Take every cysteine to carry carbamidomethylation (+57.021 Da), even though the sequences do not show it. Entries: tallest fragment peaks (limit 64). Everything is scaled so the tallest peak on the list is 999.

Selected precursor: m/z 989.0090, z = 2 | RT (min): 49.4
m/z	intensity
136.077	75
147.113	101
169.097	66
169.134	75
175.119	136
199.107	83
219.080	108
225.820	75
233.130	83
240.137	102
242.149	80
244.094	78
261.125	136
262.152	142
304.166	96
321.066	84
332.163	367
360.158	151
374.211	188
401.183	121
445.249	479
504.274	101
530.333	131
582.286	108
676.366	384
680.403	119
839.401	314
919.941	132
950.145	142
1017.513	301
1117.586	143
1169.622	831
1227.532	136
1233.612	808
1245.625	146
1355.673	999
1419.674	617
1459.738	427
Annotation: 175.119 is y1 +R, 262.152 is y2 +S, 504.274 is y4 +LE, 676.366 is y6 +TA, 1233.612 is y11, 1419.674 is y13 +GE, 374.211 is b3 +LLM[Oxidation], 445.249 is b4 +A, 1169.622 is y11-CH4SO, 1355.673 is y13-CH4SO, 680.403 is b7-CH4SO, 242.149 is int AIG, 332.163 is int LM[Oxidation]A
Assignment: LLM[Oxidation]AIGEPVM[Oxidation]VDTALESR - high
Chemical formula: C84H145N21O29S2
Theoretical neutral mass: 1975.9959 Da
Mass error: +3.8 ppm
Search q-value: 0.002

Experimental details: Proteolysis: trypsin. Spectra from Q Exactive HF, fragmentation method HCD.